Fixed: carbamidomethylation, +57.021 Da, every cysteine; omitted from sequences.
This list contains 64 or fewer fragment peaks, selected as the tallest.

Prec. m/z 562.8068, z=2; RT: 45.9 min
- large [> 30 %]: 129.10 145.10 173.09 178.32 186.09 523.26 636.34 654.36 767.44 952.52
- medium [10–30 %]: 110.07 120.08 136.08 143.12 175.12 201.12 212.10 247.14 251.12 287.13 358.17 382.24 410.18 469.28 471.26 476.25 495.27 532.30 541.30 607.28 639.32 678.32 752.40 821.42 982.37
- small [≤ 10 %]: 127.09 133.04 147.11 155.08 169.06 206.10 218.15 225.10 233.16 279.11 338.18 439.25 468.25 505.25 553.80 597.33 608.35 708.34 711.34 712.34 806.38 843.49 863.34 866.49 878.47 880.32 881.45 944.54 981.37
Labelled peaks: 382.24: y3 +HLL, 469.28: y4 +S, 597.33: y5 +Q, 654.36: y6 +G, 767.44: y7 +L, 952.52: y9 +GQ, 173.09: b2 +AT, 358.17: b4 +GQ, 471.26: b5 +L, 636.34: y6-H2O, 878.47: y8-NH3, 439.25: y8-H2O(2+), 468.25: y9-NH3(2+), 155.08: b2-H2O, 212.10: b3-H2O, 145.10: a2, 553.80: p-H2O(2+), 186.09: int(GQ), 225.10: int(SH), 287.13: int(TGQ), 338.18: int(SHL), 410.18: int(GQSH), 110.07: imm. H
Best candidate: ATGQLGQSHLL (confidence 99%)
PTMs: none | Formula: C48H81N15O16 | Bonds covered: 6 of 10 | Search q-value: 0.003 | Observed mass: 1123.599 Da | Order taken from the database: A1-T2, G3-Q4, H9-L11

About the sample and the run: Experimental condition: organism: Homo sapiens; method: Orbitrap Fusion Lumos, trypsin digest, EThcD. Proteins were proteolysed with trypsin. Ions fragmented via HCD.